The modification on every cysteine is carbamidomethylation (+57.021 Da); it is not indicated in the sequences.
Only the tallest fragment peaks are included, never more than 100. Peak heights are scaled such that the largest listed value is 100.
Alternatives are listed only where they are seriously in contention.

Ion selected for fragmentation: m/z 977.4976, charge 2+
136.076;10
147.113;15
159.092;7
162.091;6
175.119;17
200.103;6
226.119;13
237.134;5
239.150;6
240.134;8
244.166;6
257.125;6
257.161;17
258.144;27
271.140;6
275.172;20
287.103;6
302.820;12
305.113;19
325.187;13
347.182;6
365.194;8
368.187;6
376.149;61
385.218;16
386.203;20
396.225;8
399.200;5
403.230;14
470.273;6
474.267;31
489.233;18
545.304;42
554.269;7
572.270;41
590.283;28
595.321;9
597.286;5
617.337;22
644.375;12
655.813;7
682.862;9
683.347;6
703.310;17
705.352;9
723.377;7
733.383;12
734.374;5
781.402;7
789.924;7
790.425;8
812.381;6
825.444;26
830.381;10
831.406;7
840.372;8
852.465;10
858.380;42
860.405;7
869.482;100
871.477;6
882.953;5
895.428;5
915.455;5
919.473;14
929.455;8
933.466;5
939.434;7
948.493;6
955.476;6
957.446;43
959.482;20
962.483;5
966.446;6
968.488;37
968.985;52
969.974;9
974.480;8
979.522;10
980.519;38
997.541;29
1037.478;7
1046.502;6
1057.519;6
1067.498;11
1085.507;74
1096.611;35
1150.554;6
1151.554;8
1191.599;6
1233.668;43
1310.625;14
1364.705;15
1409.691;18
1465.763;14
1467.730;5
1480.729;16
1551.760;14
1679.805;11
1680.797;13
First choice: (+42.01)-FDALTMHVQPQVAAQQK
Confidence: fair
Labelled peaks:
* 147.113 = y1
* 162.091 = a1
* 200.103 = AQ internal
* 226.119 = QP internal
* 237.134 = HV internal
* 257.125 = QQ internal
* 257.161 = y2-H2O
* 258.144 = y2-NH3
* 271.140 = AAQ internal
* 275.172 = y2
* 287.103 = b2-H2O
* 305.113 = b2
* 325.187 = VQP internal
* 365.194 = HVQ internal
* 376.149 = b3
* 385.218 = y3-H2O
* 386.203 = y3-NH3
* 396.225 = PQVA internal
* 399.200 = AAQQ internal
* 403.230 = y3
* 474.267 = y4
* 489.233 = b4
* 545.304 = y5
* 572.270 = b5-H2O
* 590.283 = b5
* 595.321 = PQVAAQ internal
* 617.337 = y11++
* 644.375 = y6
* 655.813 = b11++
* 682.862 = y12++
* 703.310 = b6-H2O
* 705.352 = b12++
* 733.383 = y13++
* 789.924 = y14++
* 790.425 = y14++ M+1
* 825.444 = y15++
* 830.381 = a7
* 831.406 = b15-H2O++
* 840.372 = b7-H2O
* 852.465 = y8-NH3
* 858.380 = b7
* 869.482 = y8
* 882.953 = y16++
* 929.455 = a8
* 939.434 = b8-H2O
* 957.446 = b8
* 968.488 = precursor-H2O++
* 968.985 = precursor-NH3++
* 980.519 = y9-NH3
* 997.541 = y9
* 1057.519 = a9
* 1067.498 = b9-H2O
* 1085.507 = b9
* 1096.611 = y10
* 1233.668 = y11
* 1310.625 = b11
* 1364.705 = y12
* 1409.691 = b12
* 1465.763 = y13
* 1480.729 = b13
* 1551.760 = b14
* 1679.805 = b15
* 1680.797 = b15 M+1

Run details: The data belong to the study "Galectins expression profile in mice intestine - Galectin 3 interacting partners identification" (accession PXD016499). Sample: Mus musculus. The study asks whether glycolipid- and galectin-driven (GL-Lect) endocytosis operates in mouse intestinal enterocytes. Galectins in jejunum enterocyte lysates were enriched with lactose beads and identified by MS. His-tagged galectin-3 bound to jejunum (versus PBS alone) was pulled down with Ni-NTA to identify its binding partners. The sample: strain: C57BL/6; material: jejunum enterocytes. Proteins were subjected to digestion with trypsin. Fragmentation type: HCD.